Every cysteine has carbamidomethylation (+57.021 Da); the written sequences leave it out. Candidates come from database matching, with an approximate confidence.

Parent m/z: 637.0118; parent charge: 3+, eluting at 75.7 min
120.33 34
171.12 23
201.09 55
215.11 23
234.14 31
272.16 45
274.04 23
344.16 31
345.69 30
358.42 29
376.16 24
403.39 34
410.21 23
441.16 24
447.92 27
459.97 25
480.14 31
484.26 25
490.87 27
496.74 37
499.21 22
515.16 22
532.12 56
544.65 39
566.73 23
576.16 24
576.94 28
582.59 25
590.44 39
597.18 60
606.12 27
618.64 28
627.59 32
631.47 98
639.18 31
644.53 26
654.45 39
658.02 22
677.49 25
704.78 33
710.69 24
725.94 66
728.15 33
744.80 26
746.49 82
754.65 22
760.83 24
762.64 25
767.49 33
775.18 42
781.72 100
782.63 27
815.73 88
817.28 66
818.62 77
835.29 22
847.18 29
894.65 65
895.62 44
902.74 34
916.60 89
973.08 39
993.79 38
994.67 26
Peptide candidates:
- ARIEPVDLVVADVEMPR 99%
Theoretical neutral mass: 1908.0139 Da
Precursor mass error: -0.2 ppm
Measured neutral mass: 1908.014 Da
Fragment assignments: 781.72 b7; 631.47 y5; 916.60 y8; 746.49 y6; 817.28 y7; 894.65 b8; 272.16 y2; 895.62 b8 13C; 993.79 b9; 403.39 y3; 447.92 b8++; 782.63 b7 13C; 994.67 b9 13C; 582.59 b11++; 171.12 b3++

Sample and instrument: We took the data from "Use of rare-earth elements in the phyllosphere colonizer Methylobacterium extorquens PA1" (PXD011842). The sample originates from Methylorubrum extorquens PA1. Sample details: strain: PA1; material: bacterial cells. Proteolysis was carried out with trypsin. Precursors were fragmented using HCD; instrument: Orbitrap Fusion. The fragment scans are low resolution (about ±0.5 m/z).